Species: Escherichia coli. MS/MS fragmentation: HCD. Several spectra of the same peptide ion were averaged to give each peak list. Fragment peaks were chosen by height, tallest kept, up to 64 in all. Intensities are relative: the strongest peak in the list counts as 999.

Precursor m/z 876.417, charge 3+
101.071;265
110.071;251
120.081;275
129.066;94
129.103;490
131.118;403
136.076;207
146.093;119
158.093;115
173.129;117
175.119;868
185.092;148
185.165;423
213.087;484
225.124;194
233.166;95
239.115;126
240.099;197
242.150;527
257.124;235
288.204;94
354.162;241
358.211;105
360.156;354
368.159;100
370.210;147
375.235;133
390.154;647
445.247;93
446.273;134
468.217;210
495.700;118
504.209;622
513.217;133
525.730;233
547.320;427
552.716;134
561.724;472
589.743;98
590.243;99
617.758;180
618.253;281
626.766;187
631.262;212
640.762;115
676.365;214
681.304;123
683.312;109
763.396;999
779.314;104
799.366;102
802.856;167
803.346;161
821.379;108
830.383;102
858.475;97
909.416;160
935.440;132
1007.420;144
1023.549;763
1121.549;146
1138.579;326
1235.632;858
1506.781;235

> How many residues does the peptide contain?
Number of residues: 23.

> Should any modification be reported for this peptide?
Yes. On the peptide: a potassium ion in place of a proton on D6.

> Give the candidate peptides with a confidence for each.
IQQQQDIDNGTLPDFISETASIR and a potassium ion in place of a proton (+37.956 Da), position not fixed by the fragments
Match probability: 0.99
Other possibilities: none close

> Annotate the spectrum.
imm(Q) 101.071
imm(F) 120.081
y1-NH3 158.093
y1 175.119
int(PD-CO) 185.092
int(PD) 213.087
b2-NH3 225.124
b2 242.150
int(QQ) 257.124
y2 288.204
y3-NH3 358.211
int(PDF) 360.156
b3 370.210
y3 375.235
y4 446.273
y5 547.320
y6 676.365
y7 763.396
b6 779.314
y8-H2O 858.475
b8 1007.420
y9 1023.549
y10-NH3 1121.549
y10 1138.579
y11 1235.632
y14 1506.781

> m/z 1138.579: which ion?
m/z 1138.579 is due to y10, that is, the last 10 residues (DFISETASIR), charge 1+.

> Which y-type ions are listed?
y1, y2, y3, y4, y5, y6, y7, y9, y10, y11 and y14.